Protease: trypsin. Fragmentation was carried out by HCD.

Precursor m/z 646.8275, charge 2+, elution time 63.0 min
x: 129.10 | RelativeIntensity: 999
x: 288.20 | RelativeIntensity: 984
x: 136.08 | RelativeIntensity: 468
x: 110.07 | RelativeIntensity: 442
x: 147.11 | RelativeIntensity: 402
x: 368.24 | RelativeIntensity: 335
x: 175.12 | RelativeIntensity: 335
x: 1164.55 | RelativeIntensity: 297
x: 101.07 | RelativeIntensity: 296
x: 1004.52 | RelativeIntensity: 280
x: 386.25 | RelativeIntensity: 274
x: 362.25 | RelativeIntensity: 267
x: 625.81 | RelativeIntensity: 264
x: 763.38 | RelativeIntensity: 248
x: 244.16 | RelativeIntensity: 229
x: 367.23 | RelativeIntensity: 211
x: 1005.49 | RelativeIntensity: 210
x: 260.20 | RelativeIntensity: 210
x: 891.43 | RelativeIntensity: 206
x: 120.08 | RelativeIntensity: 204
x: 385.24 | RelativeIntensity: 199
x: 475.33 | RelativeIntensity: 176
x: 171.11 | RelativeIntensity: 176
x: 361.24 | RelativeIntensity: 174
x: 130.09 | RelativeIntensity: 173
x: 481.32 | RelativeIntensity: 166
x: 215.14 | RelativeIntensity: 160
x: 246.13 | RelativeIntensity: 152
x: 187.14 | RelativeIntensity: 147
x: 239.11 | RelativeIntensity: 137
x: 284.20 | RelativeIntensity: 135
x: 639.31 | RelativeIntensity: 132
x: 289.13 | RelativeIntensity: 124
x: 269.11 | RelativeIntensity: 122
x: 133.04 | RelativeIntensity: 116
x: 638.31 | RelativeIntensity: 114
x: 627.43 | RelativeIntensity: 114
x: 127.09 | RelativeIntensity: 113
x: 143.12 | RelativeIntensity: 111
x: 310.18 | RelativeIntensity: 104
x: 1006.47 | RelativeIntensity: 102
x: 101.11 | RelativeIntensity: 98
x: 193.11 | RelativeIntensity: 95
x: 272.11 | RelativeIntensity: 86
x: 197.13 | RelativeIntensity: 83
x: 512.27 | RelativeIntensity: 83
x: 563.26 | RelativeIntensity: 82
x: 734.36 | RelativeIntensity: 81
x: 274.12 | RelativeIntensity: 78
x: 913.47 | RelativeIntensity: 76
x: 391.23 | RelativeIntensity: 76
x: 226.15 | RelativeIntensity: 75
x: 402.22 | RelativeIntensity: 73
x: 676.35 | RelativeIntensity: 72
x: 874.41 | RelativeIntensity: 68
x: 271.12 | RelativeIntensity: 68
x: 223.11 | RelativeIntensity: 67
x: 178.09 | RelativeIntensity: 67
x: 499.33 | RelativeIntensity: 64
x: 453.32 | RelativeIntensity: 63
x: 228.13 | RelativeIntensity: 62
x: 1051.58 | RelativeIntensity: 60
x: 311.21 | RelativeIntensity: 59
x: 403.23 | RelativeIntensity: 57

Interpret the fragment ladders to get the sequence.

Precursor m/z 646.8275, charge 2+, neutral mass 1291.640 Da.

Stepping through the y ions from the C-terminus, beginning from water plus a proton (19.018):
y1 175.12: +156.10 = R
y2 288.20: +113.08 = L/I
y3 403.23: +115.03 = D
y4 563.26: +160.03 = C(+57.02)
y5 676.35: +113.09 = L/I
y6 763.38: +87.03 = S
y7 891.43: +128.05 = Q
y8 1004.52: +113.09 = L/I
y9 1164.55: +160.03 = C(+57.02)
Final y -> MH+: 128.10 = K

b ladder as read from the N-terminus, with a proton (1.007) as the base:
b2 289.13: +288.12 = a gap (could be C(+57.02) + K, in either order)
b3 402.22: +113.09 = L/I

The match is the peptide KC(cam)LQSLC(cam)DLR. Its calculated mass is 1291.638 Da. The mass differences alone cannot distinguish L from I.

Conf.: near certain
Assignments: {"y1 +R": 175.12, "y2 +L": 288.20, "y3 +D": 403.23, "y4 +C(cam)": 563.26, "y5 +L": 676.35, "y6 +S": 763.38, "y7 +Q": 891.43, "y8 +L": 1004.52, "y9 +C(cam)": 1164.55, "b2 +KC(cam)": 289.13, "b3 +L": 402.22, "y7-NH3": 874.41, "b2-H2O": 271.12, "b2-NH3": 272.11, "b4-H2O": 512.27, "a1": 101.11, "prec-NH3²⁺": 638.31, "Imm-Q": 101.07, "Imm-C(cam)": 133.04}